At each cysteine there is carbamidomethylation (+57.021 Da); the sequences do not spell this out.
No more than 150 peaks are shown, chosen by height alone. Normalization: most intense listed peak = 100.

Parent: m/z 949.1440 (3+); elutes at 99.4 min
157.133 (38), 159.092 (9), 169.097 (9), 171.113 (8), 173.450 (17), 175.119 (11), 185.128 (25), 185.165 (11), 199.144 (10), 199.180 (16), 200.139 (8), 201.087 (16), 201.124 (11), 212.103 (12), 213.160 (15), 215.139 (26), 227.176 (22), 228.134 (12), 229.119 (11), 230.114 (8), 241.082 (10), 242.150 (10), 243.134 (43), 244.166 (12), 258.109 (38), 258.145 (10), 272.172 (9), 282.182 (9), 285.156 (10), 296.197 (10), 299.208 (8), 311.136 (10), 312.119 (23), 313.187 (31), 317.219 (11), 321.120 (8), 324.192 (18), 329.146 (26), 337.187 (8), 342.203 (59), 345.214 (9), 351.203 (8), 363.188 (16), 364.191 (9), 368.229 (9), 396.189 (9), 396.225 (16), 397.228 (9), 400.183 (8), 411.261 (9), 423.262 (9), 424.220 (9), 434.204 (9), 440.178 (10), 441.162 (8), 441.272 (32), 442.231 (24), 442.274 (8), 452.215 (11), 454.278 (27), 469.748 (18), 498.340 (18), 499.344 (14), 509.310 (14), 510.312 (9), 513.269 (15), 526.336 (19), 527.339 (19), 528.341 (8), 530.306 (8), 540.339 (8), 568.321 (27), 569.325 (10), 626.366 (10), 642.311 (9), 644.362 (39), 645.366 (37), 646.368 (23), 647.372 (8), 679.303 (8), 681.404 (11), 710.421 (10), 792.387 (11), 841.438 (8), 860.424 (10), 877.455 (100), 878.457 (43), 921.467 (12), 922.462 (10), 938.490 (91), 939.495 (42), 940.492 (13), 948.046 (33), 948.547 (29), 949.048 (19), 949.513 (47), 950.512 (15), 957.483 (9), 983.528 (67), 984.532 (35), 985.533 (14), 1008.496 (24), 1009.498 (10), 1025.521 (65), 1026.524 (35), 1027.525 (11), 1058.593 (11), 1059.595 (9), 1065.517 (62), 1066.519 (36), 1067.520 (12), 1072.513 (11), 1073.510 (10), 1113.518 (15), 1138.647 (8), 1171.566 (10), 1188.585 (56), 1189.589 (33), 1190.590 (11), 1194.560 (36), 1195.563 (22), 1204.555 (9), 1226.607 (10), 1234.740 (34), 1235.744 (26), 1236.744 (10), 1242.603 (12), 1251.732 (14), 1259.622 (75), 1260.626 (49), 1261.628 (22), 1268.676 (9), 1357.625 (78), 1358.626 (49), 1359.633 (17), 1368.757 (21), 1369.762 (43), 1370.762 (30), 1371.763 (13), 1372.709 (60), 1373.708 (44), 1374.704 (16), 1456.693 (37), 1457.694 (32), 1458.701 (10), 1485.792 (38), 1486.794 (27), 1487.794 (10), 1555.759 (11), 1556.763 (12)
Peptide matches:
  AIQEAESYNGPSIIIAYSPCINHGIK (prob. 0.99)
Modifications: only the fixed ones
Calculated mass: 2844.4116 Da
Precursor mass error: -0.5 ppm
Explained intensity: 37%
Bond coverage: 16 of 25
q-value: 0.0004
Source protein: Pyruvate synthase (nifJ, D5RDA3)
Observed mass: 2844.410 Da
Order not fixed by the main ion series: A1-I2, S7-I13, G24-K26
Explained peaks: 317.219 [y3]; 454.278 [y4]; 568.321 [y5]; 681.404 [y6]; 841.438 [y7]; 938.490 [y8]; 469.748 [y8 2+]; 1025.521 [y9]; 1188.585 [y10]; 1259.622 [y11]; 1372.709 [y12]; 1485.792 [y13]; 185.128 [b2]; 313.187 [b3]; 442.231 [b4]; 513.269 [b5]; 642.311 [b6]; 299.208 [y3-H2O]; 921.467 [y8-NH3]; 1008.496 [y9-NH3]; 1171.566 [y10-NH3]; 1242.603 [y11-NH3]; 424.220 [b4-H2O]; 1456.693 [b14-NH3]; 157.133 [a2]; 311.136 [int QEA-H2O]; 329.146 [int QEA]; 411.261 [int PSII]; 679.303 [int PCINHG]; 569.325 [y5 isotope]; 939.495 [y8 isotope]; 940.492 [y8 2nd isotope]; 1009.498 [y9-NH3 isotope]; 1026.524 [y9 isotope]; 1027.525 [y9 2nd isotope]; 1189.589 [y10 isotope]; 1190.590 [y10 2nd isotope]; 1260.626 [y11 isotope]; 1261.628 [y11 2nd isotope]; 1373.708 [y12 isotope]; 1374.704 [y12 2nd isotope]; 1457.694 [b14-NH3 isotope]; 1458.701 [b14-NH3 2nd isotope]; 1486.794 [y13 isotope]; 1487.794 [y13 2nd isotope]
Another precursor seems to contribute: EIVVVYEGMPSYGGLAGR, 2+, precursor 948.98. Ions: 175.119 [y1]; 243.134 [b2]; 342.203 [b3]; 441.272 [b4]; 530.306 [y6]; 540.339 [b5]; 877.455 [y9]; 1065.517 [y11]; 1194.560 [y12]; 1357.625 [y13]; 1555.759 [y15]

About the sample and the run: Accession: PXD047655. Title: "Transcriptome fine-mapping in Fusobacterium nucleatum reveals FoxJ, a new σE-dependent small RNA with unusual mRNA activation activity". Source species: Fusobacterium nucleatum subsp. nucleatum ATCC 23726. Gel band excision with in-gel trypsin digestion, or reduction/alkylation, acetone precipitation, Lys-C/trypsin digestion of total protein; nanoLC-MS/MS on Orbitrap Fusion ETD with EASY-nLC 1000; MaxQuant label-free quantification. Experimental condition: strain: ATCC 23726; material: cells; genome: NZ_CP028109.1. Enzyme: trypsin. How were the spectra acquired? On Orbitrap Fusion, using HCD.